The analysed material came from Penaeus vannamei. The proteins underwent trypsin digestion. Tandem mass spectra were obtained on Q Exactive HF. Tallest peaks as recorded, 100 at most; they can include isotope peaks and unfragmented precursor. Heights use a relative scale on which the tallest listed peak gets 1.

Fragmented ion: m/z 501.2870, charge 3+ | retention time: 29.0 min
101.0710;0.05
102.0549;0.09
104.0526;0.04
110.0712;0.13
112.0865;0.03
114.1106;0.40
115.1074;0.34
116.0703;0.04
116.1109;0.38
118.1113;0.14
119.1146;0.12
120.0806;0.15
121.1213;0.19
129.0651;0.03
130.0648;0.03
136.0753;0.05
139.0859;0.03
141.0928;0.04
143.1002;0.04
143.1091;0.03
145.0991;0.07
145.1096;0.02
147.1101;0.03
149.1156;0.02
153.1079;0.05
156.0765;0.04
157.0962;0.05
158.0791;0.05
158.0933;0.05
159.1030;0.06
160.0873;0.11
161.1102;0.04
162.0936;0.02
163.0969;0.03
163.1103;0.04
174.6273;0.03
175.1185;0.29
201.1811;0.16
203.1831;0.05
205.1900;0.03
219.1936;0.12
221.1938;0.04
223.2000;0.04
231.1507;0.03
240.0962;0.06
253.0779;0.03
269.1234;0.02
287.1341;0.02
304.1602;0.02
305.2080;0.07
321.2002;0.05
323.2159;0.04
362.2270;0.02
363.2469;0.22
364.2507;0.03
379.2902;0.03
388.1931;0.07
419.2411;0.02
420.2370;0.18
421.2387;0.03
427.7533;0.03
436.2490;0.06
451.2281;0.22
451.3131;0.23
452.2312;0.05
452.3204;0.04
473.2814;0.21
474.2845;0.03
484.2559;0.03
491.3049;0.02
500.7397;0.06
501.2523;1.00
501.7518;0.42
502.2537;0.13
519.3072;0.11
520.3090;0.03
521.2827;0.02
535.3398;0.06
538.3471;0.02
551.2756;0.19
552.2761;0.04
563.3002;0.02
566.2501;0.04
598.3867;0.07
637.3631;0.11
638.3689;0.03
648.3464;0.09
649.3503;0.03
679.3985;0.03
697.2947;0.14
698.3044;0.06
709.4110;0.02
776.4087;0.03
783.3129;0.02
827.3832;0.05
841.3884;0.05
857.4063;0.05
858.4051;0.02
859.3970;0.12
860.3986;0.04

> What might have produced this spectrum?
[iTRAQ8plex]-DVEQQFK[iTRAQ8plex], probability 0.95

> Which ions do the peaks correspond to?
101.0710  imm Q
102.0549  imm E
114.1106  tag reporter
115.1074  tag reporter
116.1109  tag reporter
118.1113  tag reporter
119.1146  tag reporter
121.1213  tag reporter
419.2411  y4-NH3++
420.2370  b1
421.2387  b1 iso1
427.7533  y4++
451.3131  y1
452.3204  y1 iso1
519.3072  b2
520.3090  b2 iso1
598.3867  y2
648.3464  b3
649.3503  b3 iso1
709.4110  y3-NH3
776.4087  b4

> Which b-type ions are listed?
b1, b2, b3 and b4.

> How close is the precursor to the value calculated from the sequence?
The m/z calculates to 501.2872, so the error is -0.4 ppm.

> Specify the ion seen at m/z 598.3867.
What appears at m/z 598.3867 is y2, namely the last 2 residues (FK), charge 1+.